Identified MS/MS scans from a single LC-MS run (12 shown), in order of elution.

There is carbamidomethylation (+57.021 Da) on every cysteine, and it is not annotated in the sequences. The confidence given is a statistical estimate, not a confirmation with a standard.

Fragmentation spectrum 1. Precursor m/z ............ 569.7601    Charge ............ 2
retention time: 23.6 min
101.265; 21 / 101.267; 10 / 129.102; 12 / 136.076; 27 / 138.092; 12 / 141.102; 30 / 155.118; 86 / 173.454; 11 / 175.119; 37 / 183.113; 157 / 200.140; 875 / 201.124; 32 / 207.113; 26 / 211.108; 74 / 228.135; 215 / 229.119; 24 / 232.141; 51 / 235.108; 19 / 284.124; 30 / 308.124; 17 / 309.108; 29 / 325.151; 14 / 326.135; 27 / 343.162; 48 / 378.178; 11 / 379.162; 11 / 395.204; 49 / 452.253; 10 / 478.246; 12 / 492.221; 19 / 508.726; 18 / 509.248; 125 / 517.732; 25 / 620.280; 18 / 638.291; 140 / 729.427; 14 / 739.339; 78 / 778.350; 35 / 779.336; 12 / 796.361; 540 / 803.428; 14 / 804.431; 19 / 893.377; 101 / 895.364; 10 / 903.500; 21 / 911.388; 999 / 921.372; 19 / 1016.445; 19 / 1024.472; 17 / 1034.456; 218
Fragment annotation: 136.076 is imm(Y), 175.119 is y1, 200.140 is a2, 201.124 is internal-LD-CO, 211.108 is b2-NH3, 228.135 is b2, 229.119 is internal-LD, 232.141 is y2, 325.151 is b3-H2O, 326.135 is b3-NH3, 343.162 is b3, 378.178 is y3-NH3, 395.204 is y3, 492.221 is y4-NH3, 509.248 is y4, 620.280 is y5-H2O, 638.291 is y5, 739.339 is y6, 778.350 is y7-H2O, 779.336 is y7-NH3, 796.361 is y7, 893.377 is y8-H2O, 911.388 is y8, 1024.472 is y9
Top candidate: NLDGTENYGR, very high, 99%
PTMs: none; Backbone bonds with an ion: 9 of 9; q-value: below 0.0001; Neutral mass: 1137.506 Da

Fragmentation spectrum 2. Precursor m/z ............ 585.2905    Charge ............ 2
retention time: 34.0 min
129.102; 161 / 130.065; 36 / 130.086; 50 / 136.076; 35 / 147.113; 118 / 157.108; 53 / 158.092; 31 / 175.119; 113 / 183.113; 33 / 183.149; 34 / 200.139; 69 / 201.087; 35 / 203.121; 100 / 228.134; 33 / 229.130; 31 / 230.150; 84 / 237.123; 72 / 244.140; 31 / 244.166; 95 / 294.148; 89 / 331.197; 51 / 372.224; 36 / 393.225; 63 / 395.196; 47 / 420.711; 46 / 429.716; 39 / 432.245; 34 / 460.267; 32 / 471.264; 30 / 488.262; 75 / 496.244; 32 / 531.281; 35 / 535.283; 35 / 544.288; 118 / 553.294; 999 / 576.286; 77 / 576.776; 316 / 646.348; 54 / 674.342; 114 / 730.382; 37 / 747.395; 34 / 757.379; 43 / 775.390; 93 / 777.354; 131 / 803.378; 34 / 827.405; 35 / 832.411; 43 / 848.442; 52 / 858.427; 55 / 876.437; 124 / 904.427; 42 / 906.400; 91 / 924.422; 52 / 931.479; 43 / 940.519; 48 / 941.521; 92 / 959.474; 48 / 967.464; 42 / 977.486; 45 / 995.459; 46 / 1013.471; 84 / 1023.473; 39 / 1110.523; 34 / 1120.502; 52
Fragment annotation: 129.102 is y1-H2O, 130.086 is y1-NH3, 147.113 is y1, 230.150 is y2-CH4SO, 244.140 is b2, 294.148 is y2, 331.197 is y3-CH4SO, 395.196 is y3, 429.716 is b7-H2O 2+, 432.245 is y4-CH4SO, 460.267 is a4, 488.262 is b4, 496.244 is y4, 553.294 is prec-CH4SO 2+, 576.286 is prec-H2O 2+, 576.776 is prec-NH3 2+, 646.348 is a5, 674.342 is b5, 747.395 is a6, 757.379 is b6-H2O, 775.390 is b6, 848.442 is a7, 858.427 is b7-H2O, 876.437 is b7, 959.474 is b8-CH4SO, 995.459 is y8-H2O, 1013.471 is y8, 1023.473 is b8
Top candidate: RSPFWTTM[Oxidation]K, high, 90%
PTMs: oxidation on M8; Backbone bonds with an ion: 7 of 8; Neutral mass: 1168.566 Da
Further peaks fit a co-eluting peptide: RGEAFSEFAR (2+, m/z 585.29): 175.119 is y1, 393.225 is y3, 777.354 is b7, 827.405 is y7, 924.422 is b8

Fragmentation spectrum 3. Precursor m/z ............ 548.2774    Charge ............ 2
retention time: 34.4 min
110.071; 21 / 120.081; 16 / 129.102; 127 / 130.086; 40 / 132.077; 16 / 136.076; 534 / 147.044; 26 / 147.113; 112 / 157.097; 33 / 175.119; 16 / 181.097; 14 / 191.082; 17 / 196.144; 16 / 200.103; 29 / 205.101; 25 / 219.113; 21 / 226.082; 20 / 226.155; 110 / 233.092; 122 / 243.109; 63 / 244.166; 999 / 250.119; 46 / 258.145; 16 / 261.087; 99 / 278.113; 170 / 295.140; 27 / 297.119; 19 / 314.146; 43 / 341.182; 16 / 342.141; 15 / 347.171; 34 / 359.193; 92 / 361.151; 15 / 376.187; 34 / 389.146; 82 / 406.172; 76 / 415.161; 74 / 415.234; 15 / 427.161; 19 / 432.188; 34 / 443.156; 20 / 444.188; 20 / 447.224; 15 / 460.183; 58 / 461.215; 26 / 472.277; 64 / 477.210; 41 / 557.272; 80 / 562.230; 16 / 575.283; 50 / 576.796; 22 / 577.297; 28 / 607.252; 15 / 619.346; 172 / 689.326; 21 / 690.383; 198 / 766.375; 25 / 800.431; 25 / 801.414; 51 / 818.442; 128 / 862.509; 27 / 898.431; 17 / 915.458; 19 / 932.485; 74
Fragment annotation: 120.081 is imm(F), 129.102 is y1-H2O, 130.086 is y1-NH3, 136.076 is imm(Y), 147.113 is y1, 200.103 is internal-QA, 219.113 is internal-AF, 226.155 is y2-H2O, 243.109 is internal-NQ, 244.166 is y2, 250.119 is a2, 261.087 is b2-NH3, 278.113 is b2, 314.146 is internal-NQA, 341.182 is y3-H2O, 347.171 is internal-QAF, 359.193 is y3, 376.187 is internal-FID, 389.146 is b3-NH3, 406.172 is b3, 447.224 is internal-AFID, 460.183 is b4-NH3, 461.215 is internal-NQAF, 472.277 is y4, 477.210 is b4, 607.252 is b5-NH3, 619.346 is y5, 690.383 is y6, 800.431 is y7-H2O, 801.414 is y7-NH3, 818.442 is y7, 915.458 is y8-NH3, 932.485 is y8
Top candidate: YNQAFIDPK, very high, 99%
PTMs: none; Backbone bonds with an ion: 8 of 8; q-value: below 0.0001; Neutral mass: 1094.540 Da

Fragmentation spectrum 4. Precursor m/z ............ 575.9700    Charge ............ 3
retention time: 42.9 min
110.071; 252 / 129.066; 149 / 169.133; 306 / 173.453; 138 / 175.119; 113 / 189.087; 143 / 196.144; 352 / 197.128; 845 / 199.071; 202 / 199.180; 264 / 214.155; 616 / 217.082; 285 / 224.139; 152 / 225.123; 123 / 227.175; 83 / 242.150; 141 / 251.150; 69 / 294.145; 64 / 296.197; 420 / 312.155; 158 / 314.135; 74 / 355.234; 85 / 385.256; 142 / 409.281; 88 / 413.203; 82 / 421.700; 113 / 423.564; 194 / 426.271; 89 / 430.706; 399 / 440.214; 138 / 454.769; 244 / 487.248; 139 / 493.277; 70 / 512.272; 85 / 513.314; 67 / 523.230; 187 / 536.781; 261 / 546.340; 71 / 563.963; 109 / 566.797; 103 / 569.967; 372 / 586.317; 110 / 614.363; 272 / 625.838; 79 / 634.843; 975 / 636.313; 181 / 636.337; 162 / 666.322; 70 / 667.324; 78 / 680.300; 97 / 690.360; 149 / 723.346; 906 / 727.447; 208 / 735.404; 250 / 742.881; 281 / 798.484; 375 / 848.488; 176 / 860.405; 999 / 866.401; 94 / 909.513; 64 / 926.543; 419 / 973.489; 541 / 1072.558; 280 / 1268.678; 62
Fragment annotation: 110.071 is imm(H), 169.133 is internal-PV-CO, 175.119 is y1, 189.087 is internal-ST, 197.128 is internal-PV, 199.071 is internal-SE-H2O, 214.155 is a2, 217.082 is internal-SE, 224.139 is b2-H2O, 225.123 is b2-NH3, 242.150 is b2, 251.150 is internal-IH, 296.197 is internal-PVV, 312.155 is b3-NH3, 314.135 is internal-SEP, 409.281 is internal-PVVI, 413.203 is internal-SEPV, 421.700 is y7-H2O 2+, 430.706 is y7 2+, 440.214 is b4-H2O, 487.248 is y8 2+, 493.277 is b9-H2O 2+, 523.230 is y4, 536.781 is y9 2+, 546.340 is internal-PVVIH, 569.967 is prec-H2O 3+, 586.317 is y10 2+, 625.838 is y11-H2O 2+, 634.843 is y11 2+, 636.313 is y5, 636.337 is b6-H2O, 690.360 is y12-H2O 2+, 723.346 is y6, 735.404 is b7-H2O, 742.881 is y13 2+, 848.488 is b8-H2O, 860.405 is y7, 973.489 is y8, 1072.558 is y9, 1268.678 is y11
Top candidate: QISEPVVIHSICSTR, very high, 99%
PTMs: only the fixed ones; Backbone bonds with an ion: 10 of 14; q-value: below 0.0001; Neutral mass: 1724.888 Da
Further peaks fit a co-eluting peptide: LIQAITQPIR (2+, m/z 576.86): 227.175 is b2, 355.234 is b3, 385.256 is y3, 426.271 is b4, 513.314 is y4, 614.363 is y5, 727.447 is y6, 798.484 is y7, 926.543 is y8

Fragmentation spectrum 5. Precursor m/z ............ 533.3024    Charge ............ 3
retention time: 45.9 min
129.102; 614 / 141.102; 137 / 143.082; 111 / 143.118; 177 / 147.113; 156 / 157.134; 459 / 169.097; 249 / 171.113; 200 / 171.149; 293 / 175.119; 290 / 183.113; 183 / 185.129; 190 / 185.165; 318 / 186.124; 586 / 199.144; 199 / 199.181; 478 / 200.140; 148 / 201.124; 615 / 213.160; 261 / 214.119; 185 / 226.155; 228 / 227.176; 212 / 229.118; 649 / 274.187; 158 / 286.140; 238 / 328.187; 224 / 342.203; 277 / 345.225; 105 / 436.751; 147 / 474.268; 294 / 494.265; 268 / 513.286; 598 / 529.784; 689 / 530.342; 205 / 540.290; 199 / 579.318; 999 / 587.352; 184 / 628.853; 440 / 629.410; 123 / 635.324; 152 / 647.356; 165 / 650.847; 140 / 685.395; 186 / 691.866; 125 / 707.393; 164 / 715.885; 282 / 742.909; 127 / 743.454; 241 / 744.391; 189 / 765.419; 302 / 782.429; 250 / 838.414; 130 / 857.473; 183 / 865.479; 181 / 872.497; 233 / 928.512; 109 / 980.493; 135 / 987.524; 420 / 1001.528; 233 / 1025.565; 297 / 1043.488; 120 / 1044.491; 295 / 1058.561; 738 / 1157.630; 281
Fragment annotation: 157.134 is a2, 175.119 is y1, 185.129 is b2, 345.225 is y3, 474.268 is y4, 587.352 is y5, 650.847 is y12 2+, 707.393 is y13 2+, 1001.528 is y9
Top candidate: AIINGKGDELIEVAR, high, 90%
PTMs: none; Backbone bonds with an ion: 7 of 14; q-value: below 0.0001; Neutral mass: 1596.885 Da

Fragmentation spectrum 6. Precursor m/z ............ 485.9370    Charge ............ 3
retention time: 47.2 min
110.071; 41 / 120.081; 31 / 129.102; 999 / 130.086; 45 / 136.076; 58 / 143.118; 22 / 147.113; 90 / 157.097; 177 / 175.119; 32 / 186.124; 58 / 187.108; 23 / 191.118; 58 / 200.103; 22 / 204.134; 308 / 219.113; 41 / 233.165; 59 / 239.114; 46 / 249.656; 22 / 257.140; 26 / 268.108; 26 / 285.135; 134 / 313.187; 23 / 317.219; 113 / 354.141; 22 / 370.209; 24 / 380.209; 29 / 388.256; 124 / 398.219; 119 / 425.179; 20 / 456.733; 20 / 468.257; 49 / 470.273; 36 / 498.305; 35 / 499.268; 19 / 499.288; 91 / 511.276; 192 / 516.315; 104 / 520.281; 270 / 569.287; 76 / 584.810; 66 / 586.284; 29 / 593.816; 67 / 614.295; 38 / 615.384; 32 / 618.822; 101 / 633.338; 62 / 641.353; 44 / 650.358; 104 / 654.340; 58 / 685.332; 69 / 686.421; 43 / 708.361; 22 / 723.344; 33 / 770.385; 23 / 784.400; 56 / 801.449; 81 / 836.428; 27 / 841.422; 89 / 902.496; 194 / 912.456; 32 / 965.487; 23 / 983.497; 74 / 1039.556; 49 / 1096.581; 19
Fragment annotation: 110.071 is imm(H), 120.081 is imm(F), 129.102 is a2, 130.086 is y1-NH3, 147.113 is y1, 157.097 is b2, 186.124 is y2-H2O, 187.108 is y2-NH3, 200.103 is internal-QA, 204.134 is y2, 239.114 is internal-HT, 257.140 is internal-FH-CO, 285.135 is internal-FH, 313.187 is internal-QAI, 317.219 is y3, 354.141 is internal-HTD, 370.209 is internal-AVQA, 388.256 is y4, 398.219 is internal-LFH, 425.179 is internal-HTDA, 499.268 is internal-LFHT, 499.288 is y5-NH3, 511.276 is y10-H2O 2+, 516.315 is y5, 520.281 is y10 2+, 584.810 is y11-H2O 2+, 593.816 is y11 2+, 615.384 is y6, 641.353 is y12-H2O 2+, 650.358 is y12 2+, 686.421 is y7, 770.385 is b7, 801.449 is y8, 841.422 is b8, 902.496 is y9, 1039.556 is y10
Top candidate: GVLFHTDAVQAIGK, very high, 99%
PTMs: none; Backbone bonds with an ion: 12 of 13; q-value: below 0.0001; Neutral mass: 1454.789 Da

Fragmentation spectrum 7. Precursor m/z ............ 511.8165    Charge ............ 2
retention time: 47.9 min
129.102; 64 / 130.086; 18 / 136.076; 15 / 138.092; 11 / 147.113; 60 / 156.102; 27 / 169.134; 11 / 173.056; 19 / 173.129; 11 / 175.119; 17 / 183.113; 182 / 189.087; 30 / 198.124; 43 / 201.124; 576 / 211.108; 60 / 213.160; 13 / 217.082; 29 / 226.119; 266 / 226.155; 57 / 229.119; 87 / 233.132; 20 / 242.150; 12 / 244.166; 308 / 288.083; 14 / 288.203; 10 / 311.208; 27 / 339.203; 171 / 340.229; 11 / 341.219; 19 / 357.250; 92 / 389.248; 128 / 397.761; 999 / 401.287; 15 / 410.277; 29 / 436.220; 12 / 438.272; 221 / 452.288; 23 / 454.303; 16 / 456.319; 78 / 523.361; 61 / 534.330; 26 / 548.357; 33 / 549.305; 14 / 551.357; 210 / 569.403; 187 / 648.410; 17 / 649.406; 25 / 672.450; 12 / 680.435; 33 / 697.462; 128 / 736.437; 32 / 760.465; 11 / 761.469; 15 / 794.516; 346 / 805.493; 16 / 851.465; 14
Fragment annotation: 129.102 is y1-H2O, 130.086 is y1-NH3, 147.113 is y1, 198.124 is internal-PQ-CO, 201.124 is a2, 211.108 is b2-H2O, 213.160 is internal-IV, 226.119 is internal-PQ, 226.155 is y2-H2O, 229.119 is b2, 242.150 is internal-QI, 244.166 is y2, 339.203 is internal-PQI, 341.219 is internal-QIV, 357.250 is y3, 389.248 is y7-NH3 2+, 397.761 is y7 2+, 436.220 is b4-H2O, 438.272 is internal-VPQI, 454.303 is internal-QIVL, 456.319 is y4, 549.305 is b5-H2O, 551.357 is internal-PQIVL, 569.403 is y5, 648.410 is internal-PQIVLP, 680.435 is y6-NH3, 697.462 is y6, 794.516 is y7
Top candidate: EVPQIVLPK, very high, 99%
PTMs: none; Backbone bonds with an ion: 7 of 8; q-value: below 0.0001; Neutral mass: 1021.618 Da
Further peaks fit a co-eluting peptide: DGDSTFLIR (2+, m/z 512.26): 173.056 is b2, 175.119 is y1, 288.083 is b3, 288.203 is y2, 401.287 is y3, 548.357 is y4, 649.406 is y5, 736.437 is y6, 851.465 is y7

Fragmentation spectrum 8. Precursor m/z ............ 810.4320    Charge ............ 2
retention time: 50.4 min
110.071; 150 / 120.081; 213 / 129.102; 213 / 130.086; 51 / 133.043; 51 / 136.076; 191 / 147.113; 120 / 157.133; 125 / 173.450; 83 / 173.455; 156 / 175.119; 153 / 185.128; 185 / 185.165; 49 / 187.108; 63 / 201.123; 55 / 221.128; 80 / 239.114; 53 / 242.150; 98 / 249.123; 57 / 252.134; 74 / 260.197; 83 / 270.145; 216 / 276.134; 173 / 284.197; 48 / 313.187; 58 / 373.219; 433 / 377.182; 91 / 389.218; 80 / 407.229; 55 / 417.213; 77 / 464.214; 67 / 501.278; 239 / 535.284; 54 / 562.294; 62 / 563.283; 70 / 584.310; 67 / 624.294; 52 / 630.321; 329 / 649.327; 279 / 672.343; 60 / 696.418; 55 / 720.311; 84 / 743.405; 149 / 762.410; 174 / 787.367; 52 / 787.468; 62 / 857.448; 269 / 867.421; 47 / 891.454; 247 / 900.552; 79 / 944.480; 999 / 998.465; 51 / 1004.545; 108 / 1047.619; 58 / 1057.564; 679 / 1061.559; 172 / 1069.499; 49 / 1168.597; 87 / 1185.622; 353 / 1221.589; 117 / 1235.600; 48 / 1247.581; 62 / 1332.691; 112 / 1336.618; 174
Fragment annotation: 110.071 is imm(H), 120.081 is imm(F), 129.102 is y1-H2O, 130.086 is y1-NH3, 136.076 is imm(Y), 147.113 is y1, 260.197 is y2, 624.294 is b12 2+, 720.311 is b6, 787.468 is y8, 900.552 is y9, 1047.619 is y10, 1247.581 is b12
Top candidate: GNYTHFIAASNAIIK, high, 90%
PTMs: none; Backbone bonds with an ion: 6 of 14; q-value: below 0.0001; Neutral mass: 1618.849 Da

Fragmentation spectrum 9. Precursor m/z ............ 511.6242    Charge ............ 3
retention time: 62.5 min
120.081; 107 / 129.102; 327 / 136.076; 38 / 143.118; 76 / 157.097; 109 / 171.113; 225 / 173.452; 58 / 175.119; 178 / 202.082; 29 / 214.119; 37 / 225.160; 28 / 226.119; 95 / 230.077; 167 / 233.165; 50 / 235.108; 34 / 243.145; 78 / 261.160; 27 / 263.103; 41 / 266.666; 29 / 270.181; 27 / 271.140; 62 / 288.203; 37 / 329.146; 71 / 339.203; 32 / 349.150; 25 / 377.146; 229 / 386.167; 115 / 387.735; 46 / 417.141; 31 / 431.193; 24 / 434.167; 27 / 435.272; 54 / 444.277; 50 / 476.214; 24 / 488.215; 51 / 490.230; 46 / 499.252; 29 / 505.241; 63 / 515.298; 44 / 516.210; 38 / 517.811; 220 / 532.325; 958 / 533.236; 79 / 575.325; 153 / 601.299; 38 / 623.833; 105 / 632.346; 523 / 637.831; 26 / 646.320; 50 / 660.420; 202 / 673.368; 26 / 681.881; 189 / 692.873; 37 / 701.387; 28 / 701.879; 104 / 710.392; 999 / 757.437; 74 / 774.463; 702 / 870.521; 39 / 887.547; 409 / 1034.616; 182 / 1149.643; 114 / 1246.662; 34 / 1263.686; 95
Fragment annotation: 120.081 is imm(F), 129.102 is internal-GV-CO, 143.118 is a2, 157.097 is internal-GV, 171.113 is b2, 175.119 is y1, 202.082 is internal-ND-CO, 214.119 is internal-VN, 230.077 is internal-ND, 233.165 is internal-FI-CO, 235.108 is internal-DF-CO, 243.145 is internal-NK, 261.160 is internal-FI, 263.103 is internal-DF, 266.666 is y4 2+, 270.181 is b3, 271.140 is internal-GVN, 288.203 is y2, 329.146 is internal-VND, 377.146 is internal-NDF, 386.167 is internal-GVND, 387.735 is y6 2+, 435.272 is y3, 444.277 is y7 2+, 476.214 is internal-VNDF, 490.230 is internal-NDFI, 499.252 is b5, 515.298 is y4-NH3, 517.811 is y8 2+, 532.325 is y4, 575.325 is y9 2+, 623.833 is y10-NH3 2+, 632.346 is y10 2+, 646.320 is b6, 660.420 is y5, 673.368 is y11-NH3 2+, 681.881 is y11 2+, 701.387 is y12-H2O 2+, 701.879 is y12-NH3 2+, 710.392 is y12 2+, 757.437 is y6-NH3, 774.463 is y6, 870.521 is y7-NH3, 887.547 is y7, 1034.616 is y8, 1149.643 is y9, 1246.662 is y10-NH3, 1263.686 is y10
Top candidate: IGVNDFINKPFLR, very high, 99%
PTMs: none; Backbone bonds with an ion: 12 of 12; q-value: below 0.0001; Neutral mass: 1531.851 Da

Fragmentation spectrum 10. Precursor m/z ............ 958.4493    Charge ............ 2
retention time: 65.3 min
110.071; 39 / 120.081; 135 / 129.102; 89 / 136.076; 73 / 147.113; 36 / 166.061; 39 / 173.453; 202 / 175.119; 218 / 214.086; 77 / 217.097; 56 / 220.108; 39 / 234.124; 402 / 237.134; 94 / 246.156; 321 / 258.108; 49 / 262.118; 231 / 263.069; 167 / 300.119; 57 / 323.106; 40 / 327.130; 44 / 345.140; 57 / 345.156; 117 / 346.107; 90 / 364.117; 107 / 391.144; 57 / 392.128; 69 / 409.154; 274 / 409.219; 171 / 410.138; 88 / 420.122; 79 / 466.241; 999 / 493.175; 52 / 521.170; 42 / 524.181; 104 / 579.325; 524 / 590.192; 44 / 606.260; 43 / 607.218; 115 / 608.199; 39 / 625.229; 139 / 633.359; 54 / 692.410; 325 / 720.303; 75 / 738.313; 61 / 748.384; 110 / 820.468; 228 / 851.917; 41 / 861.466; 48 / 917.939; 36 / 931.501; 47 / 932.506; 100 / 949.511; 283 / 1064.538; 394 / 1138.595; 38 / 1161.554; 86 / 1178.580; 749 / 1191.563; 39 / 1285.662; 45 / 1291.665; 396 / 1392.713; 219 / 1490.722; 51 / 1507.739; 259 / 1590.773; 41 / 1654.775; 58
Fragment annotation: 120.081 is imm(F), 136.076 is imm(Y), 175.119 is y1, 234.124 is a2, 246.156 is y2, 258.108 is internal-EQ, 262.118 is b2, 263.069 is internal-M[Oxidation]D, 345.156 is b3-CH4SO, 346.107 is internal-M[Oxidation]DT-H2O, 364.117 is internal-M[Oxidation]DT, 391.144 is b3-H2O, 392.128 is b3-NH3, 409.154 is b3, 409.219 is y3, 410.138 is internal-FM[Oxidation]D, 466.241 is y4, 524.181 is b4, 579.325 is y5, 607.218 is b5-H2O, 608.199 is b5-NH3, 625.229 is b5, 692.410 is y6, 720.303 is b6-H2O, 738.313 is b6, 820.468 is y7, 931.501 is y8-H2O, 949.511 is y8, 1064.538 is y9, 1161.554 is y10-NH3, 1178.580 is y10, 1291.665 is y11, 1392.713 is y12, 1490.722 is y13-NH3, 1507.739 is y13, 1590.773 is y14-CH4SO, 1654.775 is y14
Top candidate: NFM[Oxidation]DTLNDEQLLGYAR, very high, 99%
PTMs: oxidation on M3; Backbone bonds with an ion: 14 of 15; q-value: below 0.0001; Neutral mass: 1914.884 Da

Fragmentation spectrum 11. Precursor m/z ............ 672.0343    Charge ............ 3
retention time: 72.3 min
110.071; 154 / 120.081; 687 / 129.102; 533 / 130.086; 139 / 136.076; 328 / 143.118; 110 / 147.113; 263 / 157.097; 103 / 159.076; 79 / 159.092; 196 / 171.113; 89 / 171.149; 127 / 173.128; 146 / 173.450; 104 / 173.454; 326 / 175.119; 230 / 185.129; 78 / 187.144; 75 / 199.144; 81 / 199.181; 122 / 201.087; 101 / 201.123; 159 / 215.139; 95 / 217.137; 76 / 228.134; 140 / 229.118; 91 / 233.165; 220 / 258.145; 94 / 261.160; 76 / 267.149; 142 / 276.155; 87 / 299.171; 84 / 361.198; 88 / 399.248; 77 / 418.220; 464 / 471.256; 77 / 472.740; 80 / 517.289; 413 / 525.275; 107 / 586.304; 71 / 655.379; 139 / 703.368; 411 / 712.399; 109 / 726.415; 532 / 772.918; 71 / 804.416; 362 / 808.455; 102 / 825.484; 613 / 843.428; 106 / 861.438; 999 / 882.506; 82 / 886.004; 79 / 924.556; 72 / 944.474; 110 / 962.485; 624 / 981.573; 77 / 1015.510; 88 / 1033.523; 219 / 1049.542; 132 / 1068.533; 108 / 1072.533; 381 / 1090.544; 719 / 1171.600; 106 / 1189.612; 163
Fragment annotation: 129.102 is internal-VG-CO, 143.118 is internal-AV-CO, 157.097 is internal-VG, 159.076 is internal-TG, 159.092 is imm(W), 171.113 is internal-AV, 171.149 is internal-VV-CO, 175.119 is y1, 185.129 is internal-LA, 199.144 is internal-VV, 201.123 is a2, 228.134 is internal-NL, 229.118 is b2, 299.171 is internal-NLA, 361.198 is y2, 418.220 is y3, 471.256 is b4, 472.740 is y8-H2O 2+, 517.289 is y4, 586.304 is y11-H2O 2+, 655.379 is b6, 703.368 is y5, 726.415 is b7, 804.416 is y6, 808.455 is b8-NH3, 825.484 is b8, 843.428 is y7-H2O, 861.438 is y7, 924.556 is b9, 944.474 is y8-H2O, 962.485 is y8, 981.573 is b10, 1015.510 is y9-H2O, 1033.523 is y9, 1072.533 is y10-H2O, 1090.544 is y10, 1171.600 is y11-H2O, 1189.612 is y11
Top candidate: IDKNLAAVVGATGTWVGWR, very high, 99%
PTMs: none; Backbone bonds with an ion: 15 of 18; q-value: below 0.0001; Neutral mass: 2013.081 Da

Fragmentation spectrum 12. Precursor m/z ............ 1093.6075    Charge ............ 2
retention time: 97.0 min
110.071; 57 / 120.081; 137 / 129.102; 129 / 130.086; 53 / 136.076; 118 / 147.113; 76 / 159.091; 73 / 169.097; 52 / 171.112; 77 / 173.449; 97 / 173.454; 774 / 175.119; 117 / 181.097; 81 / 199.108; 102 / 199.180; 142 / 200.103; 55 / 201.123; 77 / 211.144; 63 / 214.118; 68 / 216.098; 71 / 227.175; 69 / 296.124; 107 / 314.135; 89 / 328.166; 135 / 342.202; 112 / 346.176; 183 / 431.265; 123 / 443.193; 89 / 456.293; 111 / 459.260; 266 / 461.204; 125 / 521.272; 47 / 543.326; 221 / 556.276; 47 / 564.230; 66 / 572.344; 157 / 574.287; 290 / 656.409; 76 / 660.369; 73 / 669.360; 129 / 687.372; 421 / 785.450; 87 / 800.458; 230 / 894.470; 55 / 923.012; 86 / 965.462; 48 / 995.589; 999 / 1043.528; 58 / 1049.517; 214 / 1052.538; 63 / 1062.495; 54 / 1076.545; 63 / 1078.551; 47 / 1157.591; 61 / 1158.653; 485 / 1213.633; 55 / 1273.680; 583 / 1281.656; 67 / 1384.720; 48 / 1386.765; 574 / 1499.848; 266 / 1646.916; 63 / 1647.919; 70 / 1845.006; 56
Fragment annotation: 120.081 is imm(F), 136.076 is imm(Y), 171.112 is internal-PT-CO, 175.119 is y1, 181.097 is internal-PT-H2O, 199.108 is internal-PT, 199.180 is a2, 201.123 is internal-IS, 211.144 is internal-PI, 227.175 is b2, 296.124 is internal-DPT-H2O, 314.135 is internal-DPT, 328.166 is internal-PTF-H2O, 342.202 is b3, 346.176 is internal-PTF, 456.293 is y4, 459.260 is internal-PTFI, 461.204 is internal-DPTF, 543.326 is y5, 572.344 is internal-PTFII, 656.409 is y6, 669.360 is b6-H2O, 687.372 is b6, 785.450 is y7, 800.458 is b7, 923.012 is y16 2+, 995.589 is y9, 1158.653 is y10, 1273.680 is y11, 1386.765 is y12, 1499.848 is y13, 1646.916 is y14, 1647.919 is y14 isotope, 1845.006 is y16
Top candidate: LIDPTFIIDYPIEISPLAR, very high, 99%
PTMs: none; Backbone bonds with an ion: 13 of 18; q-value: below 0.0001; Neutral mass: 2185.200 Da

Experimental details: The study covers Sulfurospirillum multivorans and Sulfurospirillum cavolei NBRC 109482. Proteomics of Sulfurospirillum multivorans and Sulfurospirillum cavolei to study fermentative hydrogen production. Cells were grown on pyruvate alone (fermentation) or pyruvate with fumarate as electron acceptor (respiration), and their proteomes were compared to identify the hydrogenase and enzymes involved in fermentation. The sample: material: cells; extract: crude extract, short SDS gel cleanup. Proteolysis: trypsin. These are HCD spectra acquired on Orbitrap Fusion.